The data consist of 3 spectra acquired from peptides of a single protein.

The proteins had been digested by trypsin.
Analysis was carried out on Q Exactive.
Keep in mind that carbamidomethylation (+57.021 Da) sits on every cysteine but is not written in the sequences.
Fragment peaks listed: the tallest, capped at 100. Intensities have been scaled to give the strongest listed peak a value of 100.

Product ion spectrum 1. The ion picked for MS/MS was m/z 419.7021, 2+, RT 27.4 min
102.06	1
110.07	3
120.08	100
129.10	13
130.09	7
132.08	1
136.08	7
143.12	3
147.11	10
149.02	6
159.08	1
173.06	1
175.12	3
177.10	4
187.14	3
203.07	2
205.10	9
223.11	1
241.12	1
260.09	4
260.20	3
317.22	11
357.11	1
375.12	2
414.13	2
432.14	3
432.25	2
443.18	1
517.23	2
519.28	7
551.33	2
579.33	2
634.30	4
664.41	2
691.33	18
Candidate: FGDSDGLK, probability 99%
Peak assignments: [(120.08, "imm F"), (691.33, "y7"), (129.10, "y1-H2O"), (317.22, "y3"), (147.11, "y1"), (205.10, "b2"), (130.09, "y1-NH3"), (519.28, "y5"), (634.30, "y6"), (260.09, "GDS internal"), (177.10, "a2"), (260.20, "y2"), (375.12, "GDSD internal"), (203.07, "DS internal"), (432.25, "y4"), (173.06, "GD internal")]

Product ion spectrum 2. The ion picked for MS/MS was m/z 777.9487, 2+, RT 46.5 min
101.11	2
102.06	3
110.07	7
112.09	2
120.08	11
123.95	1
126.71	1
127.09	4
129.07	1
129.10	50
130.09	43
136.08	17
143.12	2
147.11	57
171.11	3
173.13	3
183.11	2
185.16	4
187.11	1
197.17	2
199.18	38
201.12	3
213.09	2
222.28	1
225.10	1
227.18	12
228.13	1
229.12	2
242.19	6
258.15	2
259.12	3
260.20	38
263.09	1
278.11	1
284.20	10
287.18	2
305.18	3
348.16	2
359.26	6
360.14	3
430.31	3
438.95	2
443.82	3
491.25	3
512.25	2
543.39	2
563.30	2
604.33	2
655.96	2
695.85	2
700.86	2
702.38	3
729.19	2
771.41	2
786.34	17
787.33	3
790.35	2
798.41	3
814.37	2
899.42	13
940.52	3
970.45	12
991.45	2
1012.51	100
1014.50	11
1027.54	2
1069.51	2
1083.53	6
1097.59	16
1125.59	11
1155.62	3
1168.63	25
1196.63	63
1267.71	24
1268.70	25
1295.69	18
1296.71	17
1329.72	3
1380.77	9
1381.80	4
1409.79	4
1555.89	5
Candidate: IIGVDRENDLAVLK, probability 99%
Peak assignments: [(1012.51, "b9"), (1196.63, "b11"), (147.11, "y1"), (129.10, "y1-H2O"), (130.09, "y1-NH3"), (260.20, "y2"), (199.18, "a2"), (1168.63, "a11"), (1267.71, "a12"), (1295.69, "b12"), (1097.59, "a10"), (227.18, "b2"), (1125.59, "b10"), (284.20, "b3"), (242.19, "y2-H2O"), (359.26, "y3"), (171.11, "IG internal"), (430.31, "y4"), (201.12, "DL-CO internal"), (102.06, "imm E"), (229.12, "DL internal"), (112.09, "imm R-NH3"), (563.30, "b10^2"), (543.39, "y5"), (101.11, "imm K"), (143.12, "IG-CO internal")]

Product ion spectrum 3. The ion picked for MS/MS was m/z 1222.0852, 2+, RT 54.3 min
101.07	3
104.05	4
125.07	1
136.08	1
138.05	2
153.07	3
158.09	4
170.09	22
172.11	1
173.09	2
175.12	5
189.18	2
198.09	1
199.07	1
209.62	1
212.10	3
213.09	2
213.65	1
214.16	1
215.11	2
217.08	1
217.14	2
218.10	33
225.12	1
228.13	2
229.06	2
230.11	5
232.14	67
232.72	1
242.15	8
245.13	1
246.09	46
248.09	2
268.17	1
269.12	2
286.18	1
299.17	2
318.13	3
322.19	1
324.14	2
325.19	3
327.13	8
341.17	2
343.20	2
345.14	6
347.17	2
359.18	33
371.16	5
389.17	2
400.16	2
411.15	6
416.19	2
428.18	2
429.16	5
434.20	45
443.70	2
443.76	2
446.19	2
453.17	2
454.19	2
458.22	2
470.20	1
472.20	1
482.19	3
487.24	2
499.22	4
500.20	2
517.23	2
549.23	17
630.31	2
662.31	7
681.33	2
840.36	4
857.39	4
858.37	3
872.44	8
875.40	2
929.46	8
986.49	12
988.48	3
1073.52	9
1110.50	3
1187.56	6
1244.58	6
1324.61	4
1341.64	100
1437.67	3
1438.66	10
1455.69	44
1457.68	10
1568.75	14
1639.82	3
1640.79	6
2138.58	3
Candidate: NMIQTDTAINPGNSGGPLLDSDGR, probability 99%
Peak assignments: [(1341.64, "y14"), (232.14, "y2"), (246.09, "b2"), (434.20, "y4"), (1455.69, "y15"), (218.10, "a2"), (359.18, "b3"), (549.23, "y5"), (1568.75, "y16"), (986.49, "y10"), (1438.66, "y15-NH3"), (1457.68, "b14"), (1073.52, "y11"), (872.44, "y8"), (242.15, "IQ internal"), (929.46, "y9"), (327.13, "QTD-H2O internal"), (662.31, "y6"), (1244.58, "y13"), (345.14, "QTD internal"), (1187.56, "y12"), (230.11, "QT internal"), (175.12, "y1"), (158.09, "y1-NH3"), (1324.61, "y14-NH3"), (104.05, "imm M"), (857.39, "b8-H2O"), (858.37, "b8-NH3"), (325.19, "INP internal"), (212.10, "NP internal"), (1437.67, "y15-H2O"), (318.13, "TDT internal"), (988.48, "b9"), (101.07, "imm Q"), (1639.82, "y17"), (341.17, "b3-H2O"), (229.06, "b2-NH3"), (458.22, "IQTD internal"), (446.19, "QTDT internal"), (389.17, "TDTA internal"), (217.14, "MI-CO internal"), (487.24, "b4"), (215.11, "y2-NH3"), (269.12, "NPG internal"), (299.17, "AIN internal"), (347.17, "y3"), (875.40, "b8"), (173.09, "TA internal"), (228.13, "IN internal"), (416.19, "y4-H2O"), (343.20, "IQT internal"), (199.07, "TD-H2O internal"), (268.17, "GPL internal"), (470.20, "b4-NH3"), (245.13, "MI internal"), (217.08, "TD internal"), (286.18, "TAI internal"), (214.16, "IQ-CO internal")]

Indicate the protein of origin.
PDZ domain-containing protein (HMPREF9195_00245, A0AA87TH29, Treponema medium).

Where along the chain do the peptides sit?
IIGVDRENDLAVLK (178-191), FGDSDGLK (205-212), NMIQTDTAINPGNSGGPLLDSDGR (252-275).

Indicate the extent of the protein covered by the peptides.
11% coverage, from 46 of 434 residues.